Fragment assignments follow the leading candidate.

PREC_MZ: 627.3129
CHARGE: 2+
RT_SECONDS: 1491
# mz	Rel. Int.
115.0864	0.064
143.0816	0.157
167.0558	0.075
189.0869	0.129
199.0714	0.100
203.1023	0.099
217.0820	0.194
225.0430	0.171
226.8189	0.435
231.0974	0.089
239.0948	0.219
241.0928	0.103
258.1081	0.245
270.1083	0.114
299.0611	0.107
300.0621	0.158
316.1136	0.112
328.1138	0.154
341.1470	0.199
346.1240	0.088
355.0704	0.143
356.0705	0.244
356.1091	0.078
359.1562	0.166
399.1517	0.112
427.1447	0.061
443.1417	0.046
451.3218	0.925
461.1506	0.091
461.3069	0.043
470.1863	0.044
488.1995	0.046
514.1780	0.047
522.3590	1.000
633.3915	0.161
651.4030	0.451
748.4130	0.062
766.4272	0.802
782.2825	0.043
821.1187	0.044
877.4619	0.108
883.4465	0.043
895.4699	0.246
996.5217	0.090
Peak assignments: a2 = 115.0864 | b2 = 143.0816 | internal DT-CO = 189.0869 | internal DT-H2O = 199.0714 | internal TE-CO = 203.1023 | internal DT = 217.0820 | internal TE = 231.0974 | b3 = 258.1081 | internal DEA = 316.1136 | internal DTE-H2O = 328.1138 | b4-H2O = 341.1470 | internal DTE = 346.1240 | b4 = 359.1562 | y1 = 451.3218 | internal DTED = 461.1506 | b5-H2O = 470.1863 | b5 = 488.1995 | y2 = 522.3590 | y3-H2O = 633.3915 | y3 = 651.4030 | y4-H2O = 748.4130 | y4 = 766.4272 | y5-H2O = 877.4619 | y5 = 895.4699 | y6 = 996.5217
Peptide matches: {"AADTEDEAK(+304.21)": "99%"}
PTMs: a TMTpro tag on K9
Formula: C45[13C]7H85N11[15N]2O22
Monoisotopic mass: 1252.6108 Da
Precursor mass error: +0.4 ppm
Matched intensity: 72%
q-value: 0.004
Measured neutral mass: 1252.611 Da

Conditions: Peptides were produced with trypsin as the protease. The spectra were recorded on Orbitrap Fusion Lumos.